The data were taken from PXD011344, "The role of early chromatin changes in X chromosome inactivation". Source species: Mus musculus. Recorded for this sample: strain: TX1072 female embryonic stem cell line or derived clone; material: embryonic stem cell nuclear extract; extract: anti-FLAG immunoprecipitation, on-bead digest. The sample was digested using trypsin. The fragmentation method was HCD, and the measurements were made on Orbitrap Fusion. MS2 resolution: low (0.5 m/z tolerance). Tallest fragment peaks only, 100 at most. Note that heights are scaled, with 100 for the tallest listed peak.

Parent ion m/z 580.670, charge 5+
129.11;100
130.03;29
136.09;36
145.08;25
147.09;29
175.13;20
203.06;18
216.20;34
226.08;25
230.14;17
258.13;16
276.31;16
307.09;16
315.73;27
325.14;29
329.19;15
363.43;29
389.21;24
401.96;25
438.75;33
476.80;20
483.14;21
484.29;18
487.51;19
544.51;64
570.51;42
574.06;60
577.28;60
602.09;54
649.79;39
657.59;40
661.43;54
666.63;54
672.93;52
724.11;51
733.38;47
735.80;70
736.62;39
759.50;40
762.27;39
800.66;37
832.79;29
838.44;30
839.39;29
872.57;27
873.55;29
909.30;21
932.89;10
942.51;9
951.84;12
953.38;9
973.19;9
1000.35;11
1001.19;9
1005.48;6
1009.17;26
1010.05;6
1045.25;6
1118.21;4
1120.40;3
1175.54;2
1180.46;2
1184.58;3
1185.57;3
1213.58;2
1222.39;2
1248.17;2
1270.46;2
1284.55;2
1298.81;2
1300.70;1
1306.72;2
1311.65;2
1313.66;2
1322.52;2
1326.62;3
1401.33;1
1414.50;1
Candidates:
1. QNGSNDSDRYSDNDEDSKIELKLEK - very strong
Calculated monoisotopic mass: 2898.3115 Da
Explained intensity: 48%
Cleavages seen: 14 of 24
Protein match: Lamina-associated polypeptide 2, isoforms beta/delta/epsilon/gamma (Tmpo, Q61029)
Species: Mus musculus
Measured neutral mass: 2898.314 Da
Residues whose order the peaks leave open: Q1-N5, D8-S11, D12-N13, S17-K18, L21-K22
Peak identities: y1 at 147.09, y2 at 276.31, y3 at 389.21, y5^2 at 315.73, y6 at 759.50, y7 at 872.57, y9^2 at 544.51, y10^2 at 602.09, y11^2 at 666.63, y12^2 at 724.11, y14^2 at 838.44, y18^3 at 733.38, y19^3 at 762.27, y20^3 at 800.66, y1-H2O at 129.11, y2-H2O at 258.13, y10-H2O at 1184.58, y10-NH3 at 1185.57, y21-H2O^2 at 1248.17, b2-NH3 at 226.08, b10-NH3 at 1120.40, b12-H2O^2 at 661.43, b18-H2O^2 at 1005.48, b5-H2O or y12^3 at 483.14, p-H2O^5 at 577.28, imm. Y at 136.09